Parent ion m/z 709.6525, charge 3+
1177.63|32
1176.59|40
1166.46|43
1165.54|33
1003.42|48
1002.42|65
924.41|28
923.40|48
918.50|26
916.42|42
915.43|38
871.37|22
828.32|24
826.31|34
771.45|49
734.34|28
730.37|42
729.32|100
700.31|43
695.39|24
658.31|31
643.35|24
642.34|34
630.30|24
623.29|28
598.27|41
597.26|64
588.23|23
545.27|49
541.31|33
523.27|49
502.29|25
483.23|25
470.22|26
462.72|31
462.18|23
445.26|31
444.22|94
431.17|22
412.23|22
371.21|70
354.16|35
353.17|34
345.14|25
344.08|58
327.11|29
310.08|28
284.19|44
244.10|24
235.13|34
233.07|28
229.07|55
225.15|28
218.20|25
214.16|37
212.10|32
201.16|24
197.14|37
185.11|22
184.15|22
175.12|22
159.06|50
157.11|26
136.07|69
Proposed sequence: NNDLDFDGAYSWSTAVSHK (0.99)
Formula: C93H131N25O33 | Error: +0.7 ppm | Bond coverage: 11 of 18 | Source protein: Hydrogen:quinone oxidoreductase (Tery_3368, Q10Z54) | Protein positions: 334-352 | Protein's organism: Trichodesmium erythraeum | Observed mass: 2125.936 Da | Order not fixed by the main ion series: L4-A9, H18-K19
Interpreted peaks: 136.07 (Imm-Y); 159.06 (Imm-W); 201.16 (a2+); 229.07 (b2+); 284.19 (y2+); 327.11 (b3-NH3+); 344.08 (b3+); 371.21 (y3+); 470.22 (y4+); 541.31 (y5+); 642.34 (y6+); 729.32 (y7+); 730.37 (y7+ isotope); 734.34 (b13-H2O++); 915.43 (y8+); 1002.42 (y9+); 1003.42 (y9+ isotope); 1165.54 (y10+)

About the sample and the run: The origin of the sample is Trichodesmium erythraeum IMS101. The sample: strain: IMS101. Protein digestion was performed with trypsin. Instrument = Orbitrap Fusion. Fragment m/z values are accurate only to about 0.5.